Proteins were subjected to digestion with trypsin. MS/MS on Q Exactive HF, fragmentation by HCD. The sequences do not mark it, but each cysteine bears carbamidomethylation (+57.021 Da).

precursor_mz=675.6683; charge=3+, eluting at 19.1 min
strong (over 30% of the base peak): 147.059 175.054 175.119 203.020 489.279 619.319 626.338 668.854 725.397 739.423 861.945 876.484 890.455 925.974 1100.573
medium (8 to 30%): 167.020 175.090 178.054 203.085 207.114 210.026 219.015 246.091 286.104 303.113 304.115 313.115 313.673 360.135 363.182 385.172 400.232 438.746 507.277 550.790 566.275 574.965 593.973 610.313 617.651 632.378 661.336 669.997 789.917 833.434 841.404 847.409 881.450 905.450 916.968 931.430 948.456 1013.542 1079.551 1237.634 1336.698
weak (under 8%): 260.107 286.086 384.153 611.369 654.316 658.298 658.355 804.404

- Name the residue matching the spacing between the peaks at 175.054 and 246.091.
  The two peaks differ by 71.037; this matches alanine (A), residue mass 71.037.

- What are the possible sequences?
  (carb)-MAGGSEIVHSHHLHGGSIR, probability 90%

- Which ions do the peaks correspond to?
  175.119: y1; 489.279: y5; 626.338: y6; 313.673: y6++; 739.423: y7; 876.484: y8; 438.746: y8++; 1013.542: y9; 507.277: y9++; 1100.573: y10; 550.790: y10++; 1237.634: y11; 619.319: y11++; 1336.698: y12; 668.854: y12++; 725.397: y13++; 789.917: y14++; 833.434: y15++; 861.945: y16++; 574.965: y16+++; 890.455: y17++; 593.973: y17+++; 925.974: y18++; 617.651: y18+++; 175.054: b1; 246.091: b2; 303.113: b3; 360.135: b4; 610.313: y11-H2O++; 881.450: y17-H2O++; 916.968: y18-H2O++; 147.059: a1; 669.997: p-NH3+++